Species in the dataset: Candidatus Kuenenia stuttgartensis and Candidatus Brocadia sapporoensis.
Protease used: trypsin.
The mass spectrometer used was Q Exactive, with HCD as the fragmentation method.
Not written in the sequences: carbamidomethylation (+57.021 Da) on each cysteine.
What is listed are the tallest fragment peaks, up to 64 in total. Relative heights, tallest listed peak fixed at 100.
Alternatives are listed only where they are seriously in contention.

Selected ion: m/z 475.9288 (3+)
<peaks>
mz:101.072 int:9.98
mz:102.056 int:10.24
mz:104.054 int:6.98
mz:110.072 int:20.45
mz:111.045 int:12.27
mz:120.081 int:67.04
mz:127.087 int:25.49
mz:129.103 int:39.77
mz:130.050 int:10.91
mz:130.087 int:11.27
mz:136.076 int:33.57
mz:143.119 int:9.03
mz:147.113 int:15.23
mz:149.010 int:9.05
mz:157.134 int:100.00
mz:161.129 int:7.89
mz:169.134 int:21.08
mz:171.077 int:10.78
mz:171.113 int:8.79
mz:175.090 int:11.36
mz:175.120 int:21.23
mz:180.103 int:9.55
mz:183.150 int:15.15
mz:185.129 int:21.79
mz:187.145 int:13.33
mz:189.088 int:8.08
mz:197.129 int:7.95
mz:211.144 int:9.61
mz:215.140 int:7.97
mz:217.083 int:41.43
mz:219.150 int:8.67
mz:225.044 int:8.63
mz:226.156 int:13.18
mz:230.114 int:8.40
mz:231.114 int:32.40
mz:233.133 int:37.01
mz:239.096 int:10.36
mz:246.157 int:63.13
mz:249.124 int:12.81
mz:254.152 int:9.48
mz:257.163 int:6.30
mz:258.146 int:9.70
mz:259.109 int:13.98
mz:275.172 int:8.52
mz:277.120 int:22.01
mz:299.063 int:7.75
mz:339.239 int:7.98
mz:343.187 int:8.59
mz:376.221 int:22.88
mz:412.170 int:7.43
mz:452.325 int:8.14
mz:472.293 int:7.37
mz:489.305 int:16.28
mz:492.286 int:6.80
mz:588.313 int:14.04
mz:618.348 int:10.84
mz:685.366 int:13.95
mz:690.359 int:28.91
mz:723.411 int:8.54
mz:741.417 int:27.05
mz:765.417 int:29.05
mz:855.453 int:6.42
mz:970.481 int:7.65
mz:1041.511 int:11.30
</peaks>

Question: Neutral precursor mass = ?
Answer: Mass (neutral) 1424.765 Da, computed as (m/z − 1.00728) × 3.

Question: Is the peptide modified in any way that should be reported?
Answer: No reportable modification.

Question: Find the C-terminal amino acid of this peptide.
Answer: Residue: arginine (R).

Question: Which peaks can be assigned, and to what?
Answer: 175.120 = y1, 246.157 = y2, 588.313 = y5, 685.366 = y6, 343.187 = y6++, 226.156 = b2, 339.239 = b3, 452.325 = b4, 741.417 = b7, 723.411 = b7-H2O

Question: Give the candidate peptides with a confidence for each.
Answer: KPLLSSDPLNDAR
ID confidence: 0.99

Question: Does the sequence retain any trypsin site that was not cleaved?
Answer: No missed cleavages.

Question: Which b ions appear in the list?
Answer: b2, b3, b4 and b7.